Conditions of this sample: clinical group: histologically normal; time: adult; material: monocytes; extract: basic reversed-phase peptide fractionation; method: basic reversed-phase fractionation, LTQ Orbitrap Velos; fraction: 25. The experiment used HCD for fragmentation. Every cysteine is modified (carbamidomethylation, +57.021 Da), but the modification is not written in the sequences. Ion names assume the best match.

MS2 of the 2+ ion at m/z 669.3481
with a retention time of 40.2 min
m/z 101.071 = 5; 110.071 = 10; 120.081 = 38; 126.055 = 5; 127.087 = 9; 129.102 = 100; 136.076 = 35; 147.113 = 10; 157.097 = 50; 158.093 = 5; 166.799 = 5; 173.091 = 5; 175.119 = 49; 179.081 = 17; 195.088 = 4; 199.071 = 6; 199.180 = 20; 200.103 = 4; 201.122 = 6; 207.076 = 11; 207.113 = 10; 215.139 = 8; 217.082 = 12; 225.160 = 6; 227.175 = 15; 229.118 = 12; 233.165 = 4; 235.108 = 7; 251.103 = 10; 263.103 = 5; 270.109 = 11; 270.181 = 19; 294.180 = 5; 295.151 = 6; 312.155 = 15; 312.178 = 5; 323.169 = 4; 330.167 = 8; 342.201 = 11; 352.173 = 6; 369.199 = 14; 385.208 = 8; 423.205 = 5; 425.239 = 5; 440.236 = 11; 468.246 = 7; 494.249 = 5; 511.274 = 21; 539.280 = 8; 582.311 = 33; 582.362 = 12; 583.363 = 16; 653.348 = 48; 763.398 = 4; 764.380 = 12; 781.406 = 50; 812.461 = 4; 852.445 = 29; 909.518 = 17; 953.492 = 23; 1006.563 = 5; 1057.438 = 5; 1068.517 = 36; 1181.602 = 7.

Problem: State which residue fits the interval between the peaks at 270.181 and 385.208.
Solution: The two peaks differ by 115.027; this matches aspartate (D), residue mass 115.027.

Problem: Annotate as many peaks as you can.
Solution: 129.102 a1, 157.097 b1, 781.406 y8, 175.119 y1, 653.348 y7, 1068.517 y11, 582.311 y6, 852.445 y9, 953.492 y10, 511.274 y5, 270.181 b2, 312.155 int(LDT-H2O), 369.199 y3, 764.380 y8-NH3, 229.118 int(LD), 217.082 int(DT), 440.236 y4, 110.071 immonium H, 330.167 int(LDT), 385.208 b3, 539.280 b5-H2O, 468.246 b4-H2O, 1181.602 y12, 352.173 y3-NH3, 201.122 int(LD-CO), 295.151 y2-NH3, 199.071 int(DT-H2O), 173.091 int(TA), 312.178 y2, 423.205 y4-NH3, 158.093 y1-NH3, 101.071 immonium Q, 494.249 y5-NH3, 200.103 int(AQ), 195.088 int(GH)

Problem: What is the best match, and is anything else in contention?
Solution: (carb)-LLDTAQAAAAGHR
Certainty: 99%